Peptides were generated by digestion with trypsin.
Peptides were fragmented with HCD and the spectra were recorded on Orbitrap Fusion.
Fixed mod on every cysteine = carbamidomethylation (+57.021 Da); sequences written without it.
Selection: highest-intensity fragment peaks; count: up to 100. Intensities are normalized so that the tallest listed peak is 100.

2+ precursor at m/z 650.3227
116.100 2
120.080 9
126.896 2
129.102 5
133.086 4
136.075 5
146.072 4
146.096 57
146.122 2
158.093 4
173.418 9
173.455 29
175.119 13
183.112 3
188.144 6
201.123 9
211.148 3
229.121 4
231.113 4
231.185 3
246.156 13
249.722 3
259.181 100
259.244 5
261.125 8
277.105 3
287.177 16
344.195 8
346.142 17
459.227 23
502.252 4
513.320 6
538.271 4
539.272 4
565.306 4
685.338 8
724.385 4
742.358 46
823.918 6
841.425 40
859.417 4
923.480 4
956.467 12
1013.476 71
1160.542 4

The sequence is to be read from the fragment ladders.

Precursor at m/z 650.3227 and 2+, hence neutral mass 1298.631 Da.

y fragments, read from the C-terminus, starting with one water and one proton (19.018):
y1 175.119: +156.101 = R
y2 246.156: +71.037 = A
y4 538.271: +292.115 = a gap consistent with E + Y
y5 685.338: +147.067 = F
y6 742.358: +57.020 = G
y7 841.425: +99.067 = V
y8 956.467: +115.042 = D
y9 1013.476: +57.009 = G
y10 1160.542: +147.066 = F
Going from the last y ion to the whole peptide (MH+): 139.10 = L/I with the terminal +26.02

b series, reading in from the N-terminus, initial value a proton (1.007):
b ion 287.177: +286.170 = a gap that this step does not resolve
b ion 344.195: +57.018 = G
b ion 459.227: +115.032 = D

Partial sequence: [Delta:H(2)C(2)]-LFGDVGF<292.115>AR. L stands for leucine or isoleucine, which have the same mass.

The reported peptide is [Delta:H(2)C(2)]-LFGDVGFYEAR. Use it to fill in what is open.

The gap of 292.115 is YE, calculated 292.106.
Peptide mass: 1298.630 Da (calculated).

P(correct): 85%
Marked peaks: 120.080 imm F; 136.075 imm Y; 158.093 y1-NH3; 175.119 y1; 246.156 y2; 259.181 a2; 287.177 b2; 344.195 b3; 459.227 b4; 538.271 y4; 685.338 y5; 742.358 y6; 841.425 y7; 956.467 y8; 1013.476 y9; 1160.542 y10